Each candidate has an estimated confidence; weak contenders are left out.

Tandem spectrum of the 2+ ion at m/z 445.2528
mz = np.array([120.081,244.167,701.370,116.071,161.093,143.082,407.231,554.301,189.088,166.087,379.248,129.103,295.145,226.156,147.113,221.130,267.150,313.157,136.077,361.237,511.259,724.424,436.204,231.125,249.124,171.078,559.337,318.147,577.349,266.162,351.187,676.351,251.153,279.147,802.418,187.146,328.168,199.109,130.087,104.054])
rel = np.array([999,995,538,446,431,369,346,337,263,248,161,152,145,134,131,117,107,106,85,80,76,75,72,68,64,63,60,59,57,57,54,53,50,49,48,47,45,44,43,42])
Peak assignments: 120.081 = immonium F; 166.087 = y1; 266.162 = b2; 295.145 = y2-H2O; 313.157 = y2; 361.237 = b3-H2O; 379.248 = b3; 511.259 = y4; 559.337 = b5-H2O; 577.349 = b5; 724.424 = b6
Sequence: KHIPTFF (confidence 0.90)
PTMs: none | Precursor error: +5.9 ppm | Matched intensity: 28% | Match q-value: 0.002

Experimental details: The sample derives from Desulfofundulus sp. TPOSR. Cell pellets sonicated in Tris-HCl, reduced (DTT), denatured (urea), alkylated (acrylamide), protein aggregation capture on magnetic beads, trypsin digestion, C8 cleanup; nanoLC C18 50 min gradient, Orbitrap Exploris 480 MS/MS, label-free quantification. Conditions of this sample: strain: TPOSR (DSM 110707); genome: GCF_011393055.1; material: cells; treatment: methanol (20 mM) as electron donor; time: mid-exponential phase. Protease used: trypsin. MS/MS on Orbitrap Exploris 480, fragmentation by HCD.